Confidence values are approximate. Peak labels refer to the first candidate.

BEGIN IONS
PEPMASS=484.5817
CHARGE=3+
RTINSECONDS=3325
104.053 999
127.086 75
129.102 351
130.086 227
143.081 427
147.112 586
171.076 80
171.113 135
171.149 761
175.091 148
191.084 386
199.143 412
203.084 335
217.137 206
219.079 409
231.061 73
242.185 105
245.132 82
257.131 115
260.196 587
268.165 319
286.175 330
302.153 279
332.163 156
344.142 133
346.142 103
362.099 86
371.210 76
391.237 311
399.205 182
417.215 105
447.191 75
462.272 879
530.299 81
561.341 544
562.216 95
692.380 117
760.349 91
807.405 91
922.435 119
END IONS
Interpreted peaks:
147.112,y(1)
260.196,y(2)
391.237,y(3)
462.272,y(4)
561.341,y(5)
692.380,y(6)
807.405,y(7)
922.435,y(8)
199.143,b(2)
417.215,b(4)
530.299,b(5)
760.349,b(7)
129.102,y(1)-H2O
130.086,y(1)-NH3
399.205,b(4)-H2O
171.149,a(2)
242.185,a(3)
171.113,int. VA
175.091,int. AM-CO
191.084,int. AM[Oxidation]-CO
203.084,int. AM
217.137,int. ML-CO
219.079,int. AM[Oxidation]
231.061,int. DD
245.132,int. ML
302.153,int. MVA
332.163,int. AM[Oxidation]I
344.142,int. IDD
346.142,int. DMV
362.099,int. DDM
447.191,int. AM[Oxidation]ID
104.053,Imm-M
Call: VVAM[Oxidation]IDDMVAMLK 99%
PTMs: oxidation on M4 | Chemical formula: C62H110N14O19S3 | Calculated mass: 1450.7234 Da | Error: -0.1 ppm | Explained intensity: 86% | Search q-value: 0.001 | Measured neutral mass: 1450.723 Da | Order not fixed by the main ion series: A3-M4

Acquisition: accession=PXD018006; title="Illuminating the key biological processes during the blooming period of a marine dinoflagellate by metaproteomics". Organism of origin: Prorocentrum donghaiense. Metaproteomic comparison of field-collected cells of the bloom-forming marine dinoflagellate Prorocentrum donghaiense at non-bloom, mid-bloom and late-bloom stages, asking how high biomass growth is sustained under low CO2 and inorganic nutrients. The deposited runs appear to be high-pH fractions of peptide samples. Sample details: material: cells (field phytoplankton); setting: coastal sea, dinoflagellate bloom area; extract: tryptic peptides, high-pH reversed-phase fraction. Proteins were cut into peptides with trypsin. The peptide ions were fragmented by HCD; the mass spectrometer was Q Exactive HF.